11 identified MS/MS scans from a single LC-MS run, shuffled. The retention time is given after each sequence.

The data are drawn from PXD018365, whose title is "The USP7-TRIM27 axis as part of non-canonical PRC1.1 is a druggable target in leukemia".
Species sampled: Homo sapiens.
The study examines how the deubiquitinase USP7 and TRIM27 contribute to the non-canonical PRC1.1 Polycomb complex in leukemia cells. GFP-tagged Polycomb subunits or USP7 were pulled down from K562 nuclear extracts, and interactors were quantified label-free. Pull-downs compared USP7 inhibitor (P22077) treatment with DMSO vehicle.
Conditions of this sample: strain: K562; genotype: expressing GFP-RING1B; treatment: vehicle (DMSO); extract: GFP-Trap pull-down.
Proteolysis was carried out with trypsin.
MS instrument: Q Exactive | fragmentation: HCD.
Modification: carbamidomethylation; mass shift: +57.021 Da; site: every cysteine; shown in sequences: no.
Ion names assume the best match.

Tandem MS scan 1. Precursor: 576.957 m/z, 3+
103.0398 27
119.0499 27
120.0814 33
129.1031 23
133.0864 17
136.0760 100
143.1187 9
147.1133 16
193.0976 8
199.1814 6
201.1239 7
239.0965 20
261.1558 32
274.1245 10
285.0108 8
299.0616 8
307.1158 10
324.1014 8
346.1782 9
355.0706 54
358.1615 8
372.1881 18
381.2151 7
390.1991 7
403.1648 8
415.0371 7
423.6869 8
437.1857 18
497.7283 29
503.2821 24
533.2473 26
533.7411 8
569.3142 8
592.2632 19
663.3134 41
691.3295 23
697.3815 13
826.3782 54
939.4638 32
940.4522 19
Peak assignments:
129.1031,y_1-18
136.0760,imm. Y
143.1187,a_2
147.1133,y_1
261.1558,y_2
274.1245,internal-CL
324.1014,internal-YC
358.1615,internal-EEV
372.1881,y_3-18
390.1991,y_3
403.1648,internal-CLE
437.1857,internal-LYC
503.2821,y_4
592.2632,b_5
663.3134,y_5
691.3295,b_6
826.3782,y_6
939.4638,y_7
ID: LGYEEVVLYCLENK, 0.99
tR = 58.6 min

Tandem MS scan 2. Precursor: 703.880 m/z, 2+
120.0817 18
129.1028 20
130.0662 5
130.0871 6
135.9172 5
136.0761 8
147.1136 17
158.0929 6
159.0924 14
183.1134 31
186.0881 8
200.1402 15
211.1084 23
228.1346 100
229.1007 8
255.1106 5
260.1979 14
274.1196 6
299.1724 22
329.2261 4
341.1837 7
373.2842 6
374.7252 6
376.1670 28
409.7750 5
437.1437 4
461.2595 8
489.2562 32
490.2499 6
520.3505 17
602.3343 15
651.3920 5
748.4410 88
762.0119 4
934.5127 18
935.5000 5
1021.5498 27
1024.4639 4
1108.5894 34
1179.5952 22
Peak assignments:
120.0817,imm. F
129.1028,y_1-18
130.0871,y_1-17
147.1136,y_1
158.0929,internal-NA-28
159.0924,imm. W
186.0881,internal-NA
200.1402,a_2
211.1084,b_2-17
228.1346,b_2
229.1007,internal-PM
260.1979,y_2
274.1196,internal-SW
299.1724,b_3
373.2842,y_3
374.7252,y_6^2
376.1670,internal-PMF
489.2562,internal-PMFL
520.3505,y_4
602.3343,internal-PMFLL
651.3920,y_5
748.4410,y_6
1021.5498,y_8
1108.5894,y_9
ID: LNASSWPMFLLK, 0.99
tR = 63.3 min

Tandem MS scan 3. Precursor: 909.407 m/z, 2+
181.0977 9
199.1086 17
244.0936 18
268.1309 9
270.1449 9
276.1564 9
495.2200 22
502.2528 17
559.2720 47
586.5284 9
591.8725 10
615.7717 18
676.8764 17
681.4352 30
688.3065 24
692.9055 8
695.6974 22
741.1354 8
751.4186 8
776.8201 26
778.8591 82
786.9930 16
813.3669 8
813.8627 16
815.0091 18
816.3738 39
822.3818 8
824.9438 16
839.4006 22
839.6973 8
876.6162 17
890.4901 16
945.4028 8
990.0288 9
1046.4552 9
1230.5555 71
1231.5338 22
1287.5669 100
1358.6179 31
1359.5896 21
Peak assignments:
181.0977,internal-PT-18
199.1086,internal-PT
244.0936,b_3-18
270.1449,internal-PTA
276.1564,y_2
502.2528,y_4
559.2720,y_5
615.7717,y_12^2
688.3065,y_6
778.8591,y_16^2
813.3669,y_17-18^2
813.8627,y_17-17^2
816.3738,y_8
822.3818,y_17^2
945.4028,y_9
1046.4552,y_10
1230.5555,y_12
1287.5669,y_13
1358.6179,y_14
ID: SSSPTAGPSTEGAEGPEEK, 0.99
tR = 25.8 min

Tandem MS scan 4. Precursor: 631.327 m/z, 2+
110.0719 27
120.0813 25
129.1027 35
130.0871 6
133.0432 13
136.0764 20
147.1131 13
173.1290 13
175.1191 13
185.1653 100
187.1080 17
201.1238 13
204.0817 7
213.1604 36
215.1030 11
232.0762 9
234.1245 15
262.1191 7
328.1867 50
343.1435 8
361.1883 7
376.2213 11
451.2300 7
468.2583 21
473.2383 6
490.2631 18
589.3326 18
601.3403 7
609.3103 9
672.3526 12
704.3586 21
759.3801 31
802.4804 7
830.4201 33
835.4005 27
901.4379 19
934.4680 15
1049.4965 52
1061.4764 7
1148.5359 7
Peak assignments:
129.1027,y_1-18
130.0871,y_1-17
147.1131,y_1
185.1653,a_2
187.1080,internal-VD-28
213.1604,b_2
215.1030,internal-VD
328.1867,b_3
376.2213,y_3
473.2383,y_4-17
490.2631,y_4
589.3326,y_5
704.3586,y_6
835.4005,y_7
934.4680,y_8
1049.4965,y_9
ID: LVDVMDVNTQK, 0.99
tR = 39.9 min

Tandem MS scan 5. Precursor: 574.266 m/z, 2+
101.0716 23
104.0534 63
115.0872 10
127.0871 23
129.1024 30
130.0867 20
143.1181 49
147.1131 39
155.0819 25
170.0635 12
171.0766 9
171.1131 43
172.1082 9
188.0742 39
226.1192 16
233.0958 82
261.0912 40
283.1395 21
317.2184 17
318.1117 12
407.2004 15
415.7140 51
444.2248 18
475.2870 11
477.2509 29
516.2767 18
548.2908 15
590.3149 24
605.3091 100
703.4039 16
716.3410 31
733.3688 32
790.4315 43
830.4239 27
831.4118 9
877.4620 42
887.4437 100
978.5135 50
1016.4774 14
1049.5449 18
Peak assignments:
101.0716,imm. Q
104.0534,imm. M
127.0871,internal-GP-28
129.1024,y_1-18
130.0867,y_1-17
147.1131,y_1
155.0819,internal-GP
226.1192,internal-PQ
233.0958,a_2
261.0912,b_2
283.1395,internal-GPQ
317.2184,y_3
318.1117,b_3
407.2004,y_8-17^2
415.7140,y_8^2
444.2248,y_9^2
477.2509,y_4
548.2908,y_5
605.3091,y_6
716.3410,y_7-17
733.3688,y_7
830.4239,y_8
887.4437,y_9
1016.4774,y_10
ID: MEGPQGACGLK, 0.99
Likely co-fragmented peptide: VATSSLDQTVK/2 at m/z 574.81, with b_2 171.1131, y_4 475.2870, y_5 590.3149, y_6 703.4039, y_7 790.4315, y_8 877.4620, y_9 978.5135, y_10 1049.5449
tR = 28.7 min

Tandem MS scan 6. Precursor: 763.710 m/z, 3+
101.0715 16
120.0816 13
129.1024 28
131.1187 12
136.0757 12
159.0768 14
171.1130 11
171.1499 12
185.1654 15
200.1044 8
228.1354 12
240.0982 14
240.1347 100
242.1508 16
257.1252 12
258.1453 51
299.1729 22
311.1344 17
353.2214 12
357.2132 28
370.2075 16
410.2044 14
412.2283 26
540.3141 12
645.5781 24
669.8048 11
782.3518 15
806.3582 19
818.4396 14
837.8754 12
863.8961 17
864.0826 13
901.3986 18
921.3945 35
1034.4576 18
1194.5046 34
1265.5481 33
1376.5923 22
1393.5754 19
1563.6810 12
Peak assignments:
101.0715,imm. Q
129.1024,y_1-18
136.0757,imm. Y
159.0768,b_2
171.1130,internal-AV
200.1044,internal-QA
228.1354,internal-VQ
240.1347,b_3-18
242.1508,internal-LQ
257.1252,internal-QQ
258.1453,b_3
299.1729,internal-QAV
357.2132,b_4
370.2075,internal-LQQ
412.2283,y_3
782.3518,y_13^2
806.3582,y_6
837.8754,y_14-17^2
901.3986,y_15-18^2
921.3945,y_7
1034.4576,y_8
1194.5046,y_9
1265.5481,y_10
1376.5923,y_11-17
1393.5754,y_11
1563.6810,y_13
ID: ASVVLQQAVQACIDCAYHQK, 0.99
tR = 48.5 min

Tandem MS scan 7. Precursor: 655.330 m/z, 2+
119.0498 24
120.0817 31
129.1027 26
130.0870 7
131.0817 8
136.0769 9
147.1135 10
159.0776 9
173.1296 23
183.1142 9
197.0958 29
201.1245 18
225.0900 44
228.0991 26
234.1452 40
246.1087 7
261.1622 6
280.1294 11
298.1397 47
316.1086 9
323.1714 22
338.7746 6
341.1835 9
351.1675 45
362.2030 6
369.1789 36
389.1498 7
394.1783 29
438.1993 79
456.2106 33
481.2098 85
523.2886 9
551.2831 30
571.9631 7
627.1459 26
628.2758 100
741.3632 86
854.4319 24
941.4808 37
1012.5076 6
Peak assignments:
120.0817,imm. F
129.1027,y_1-18
130.0870,y_1-17
131.0817,internal-SA-28
147.1135,y_1
159.0776,internal-SA
173.1296,internal-SL-28
183.1142,a_2
201.1245,internal-SL
228.0991,internal-SAS-18
234.1452,y_2
246.1087,internal-SAS
261.1622,internal-LF
280.1294,b_3-18
298.1397,b_3
341.1835,a_4
351.1675,b_4-18
369.1789,b_4
394.1783,y_3
438.1993,b_5-18
456.2106,b_5
481.2098,y_4
551.2831,b_6-18
628.2758,y_5
741.3632,y_6
941.4808,y_8
1012.5076,y_9
ID: [-17.0265]-QVSASLLFSCSK, 0.99
tR = 59.8 min

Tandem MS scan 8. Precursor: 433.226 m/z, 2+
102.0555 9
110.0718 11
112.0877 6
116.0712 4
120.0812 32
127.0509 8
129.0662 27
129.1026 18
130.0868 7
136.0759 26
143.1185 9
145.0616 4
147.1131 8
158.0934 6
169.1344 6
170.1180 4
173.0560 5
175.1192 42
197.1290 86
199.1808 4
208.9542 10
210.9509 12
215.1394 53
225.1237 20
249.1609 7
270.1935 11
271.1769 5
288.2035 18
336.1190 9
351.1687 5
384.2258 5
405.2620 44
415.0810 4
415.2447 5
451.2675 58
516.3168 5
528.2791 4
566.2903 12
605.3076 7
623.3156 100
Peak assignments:
102.0555,a_1
112.0877,imm. R-17
136.0759,imm. Y
145.0616,internal-GD-28
158.0934,y_1-17
173.0560,internal-GD
175.1192,y_1
215.1394,a_2
225.1237,b_2-18
270.1935,y_2-18
271.1769,y_2-17
288.2035,y_2
336.1190,internal-GDY
451.2675,y_3
566.2903,y_4
605.3076,y_5-18
623.3156,y_5
ID: EIGDYIR, 0.99
tR = 36.3 min

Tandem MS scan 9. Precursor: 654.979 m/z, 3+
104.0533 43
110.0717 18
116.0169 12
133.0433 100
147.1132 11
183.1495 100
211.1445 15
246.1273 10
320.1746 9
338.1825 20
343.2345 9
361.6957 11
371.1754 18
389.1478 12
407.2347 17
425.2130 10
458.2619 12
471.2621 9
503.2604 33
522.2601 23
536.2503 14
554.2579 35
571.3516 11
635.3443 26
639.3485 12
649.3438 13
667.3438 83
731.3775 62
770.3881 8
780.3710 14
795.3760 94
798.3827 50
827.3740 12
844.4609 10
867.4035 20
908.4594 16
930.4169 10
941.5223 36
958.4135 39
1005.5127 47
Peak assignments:
104.0533,imm. M
110.0717,imm. H
133.0433,imm. C(cam)
147.1132,y_1
183.1495,internal-PI-28
211.1445,internal-PI
320.1746,b_3-18
338.1825,b_3
343.2345,y_3-64
371.1754,internal-CPI
389.1478,internal-CLD
407.2347,y_3
425.2130,b_4
458.2619,y_4-64
471.2621,y_8-64^2
503.2604,y_8^2
522.2601,y_4
536.2503,b_5-18
554.2579,b_5
635.3443,y_5
639.3485,a_6
667.3438,b_6
731.3775,y_6-64
770.3881,a_7
780.3710,b_7-18
795.3760,y_6
798.3827,b_7
844.4609,y_7-64
908.4594,y_7
930.4169,a_8
958.4135,b_8
1005.5127,y_8
ID: SLHSELMCPICLDM[+15.9949]LK, 0.99
tR = 50.4 min

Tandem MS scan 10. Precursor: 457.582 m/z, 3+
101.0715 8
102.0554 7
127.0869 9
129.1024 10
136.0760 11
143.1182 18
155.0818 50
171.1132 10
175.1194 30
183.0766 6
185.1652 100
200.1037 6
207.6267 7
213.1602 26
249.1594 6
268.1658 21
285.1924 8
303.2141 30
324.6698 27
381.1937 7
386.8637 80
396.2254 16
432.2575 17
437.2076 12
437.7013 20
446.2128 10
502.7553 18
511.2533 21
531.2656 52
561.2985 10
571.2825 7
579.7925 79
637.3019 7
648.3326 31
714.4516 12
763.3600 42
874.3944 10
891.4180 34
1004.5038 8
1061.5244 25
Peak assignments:
101.0715,imm. Q
102.0554,imm. E
127.0869,internal-PG-28
143.1182,internal-GL-28
155.0818,internal-PG
171.1132,internal-GL
175.1194,y_1
185.1652,a_2
207.6267,y_3-18^2
213.1602,b_2
268.1658,internal-PGL
303.2141,y_2
324.6698,y_5^2
386.8637,y_10^3
396.2254,internal-PGLQ
432.2575,y_3
437.2076,y_7-18^2
437.7013,y_7-17^2
446.2128,y_7^2
502.7553,y_8^2
511.2533,internal-PGLQD
531.2656,y_9^2
561.2985,y_4
571.2825,y_10-17^2
579.7925,y_10^2
648.3326,y_5
763.3600,y_6
874.3944,y_7-17
891.4180,y_7
1004.5038,y_8
1061.5244,y_9
ID: LVPGLQDSEEKR, 0.99
tR = 29.9 min

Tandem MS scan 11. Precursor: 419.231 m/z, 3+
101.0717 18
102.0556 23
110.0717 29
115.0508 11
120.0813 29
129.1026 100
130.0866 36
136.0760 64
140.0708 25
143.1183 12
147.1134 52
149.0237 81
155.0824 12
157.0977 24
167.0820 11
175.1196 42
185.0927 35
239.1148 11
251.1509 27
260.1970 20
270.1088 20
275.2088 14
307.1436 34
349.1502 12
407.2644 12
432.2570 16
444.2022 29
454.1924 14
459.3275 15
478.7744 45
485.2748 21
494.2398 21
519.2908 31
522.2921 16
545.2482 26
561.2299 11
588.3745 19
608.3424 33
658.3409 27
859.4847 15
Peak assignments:
110.0717,imm. H
129.1026,y_1-18
130.0866,y_1-17
147.1134,y_1
307.1436,y_2
444.2022,y_3
485.2748,b_5
545.2482,y_4
658.3409,y_5
ID: KAVDALLTHCK, 0.99
tR = 27.2 min